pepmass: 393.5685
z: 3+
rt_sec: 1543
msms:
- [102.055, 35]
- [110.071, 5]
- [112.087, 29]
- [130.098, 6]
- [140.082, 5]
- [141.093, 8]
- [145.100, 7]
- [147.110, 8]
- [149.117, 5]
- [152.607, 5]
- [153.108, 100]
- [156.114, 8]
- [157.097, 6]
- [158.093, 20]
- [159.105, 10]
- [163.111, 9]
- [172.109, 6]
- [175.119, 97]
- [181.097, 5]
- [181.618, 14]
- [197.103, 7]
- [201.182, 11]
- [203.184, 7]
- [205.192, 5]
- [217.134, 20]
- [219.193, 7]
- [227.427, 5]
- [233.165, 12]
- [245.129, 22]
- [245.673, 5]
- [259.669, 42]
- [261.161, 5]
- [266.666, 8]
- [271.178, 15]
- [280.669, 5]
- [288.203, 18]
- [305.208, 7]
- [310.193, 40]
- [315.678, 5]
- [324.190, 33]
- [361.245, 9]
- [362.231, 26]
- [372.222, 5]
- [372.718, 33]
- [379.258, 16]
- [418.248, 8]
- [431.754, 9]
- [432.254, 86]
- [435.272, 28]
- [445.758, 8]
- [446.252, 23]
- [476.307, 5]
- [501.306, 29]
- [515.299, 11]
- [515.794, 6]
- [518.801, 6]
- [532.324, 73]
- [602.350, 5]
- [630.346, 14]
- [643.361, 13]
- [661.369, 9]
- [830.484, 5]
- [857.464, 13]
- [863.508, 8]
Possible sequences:
  (+304.21)-GREPFIR (confidence 99%)
Mods: an iTRAQ 8-plex tag on the N-terminus | Chemical formula: C46[13C]7H87N16[15N]O13 | Monoisotopic mass: 1177.6874 Da | Share of listed intensity explained: 56% | Backbone bonds with an ion: 6 of 6 | Residues the ladder does not order: none
Assigned peaks: 102.055 is immonium E, 112.087 is immonium R-17, 158.093 is y_1-17, 175.119 is y_1, 217.134 is PF-28 internal, 233.165 is FI-28 internal, 245.129 is PF internal, 259.669 is b_2^2, 261.161 is FI internal, 266.666 is y_4^2, 271.178 is y_2-17, 288.203 is y_2, 315.678 is b_3-17^2, 324.190 is b_3^2, 362.231 is b_1, 372.718 is b_4^2, 418.248 is y_3-17, 435.272 is y_3, 446.252 is b_5^2, 501.306 is b_2-17, 515.299 is y_4-17, 532.324 is y_4, 630.346 is b_3-17, 643.361 is y_5-18, 661.369 is y_5

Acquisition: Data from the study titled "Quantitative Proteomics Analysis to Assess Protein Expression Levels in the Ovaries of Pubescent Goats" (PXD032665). Derived from Capra hircus. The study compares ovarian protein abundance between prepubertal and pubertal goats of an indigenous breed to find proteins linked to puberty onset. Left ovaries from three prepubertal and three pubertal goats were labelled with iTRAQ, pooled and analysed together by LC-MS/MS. Recorded for this sample: strain: Anhui white goat; material: ovary; itraq mix: prepubertal and pubertal ovaries. Digestion: trypsin. Source instrument: Q Exactive HF.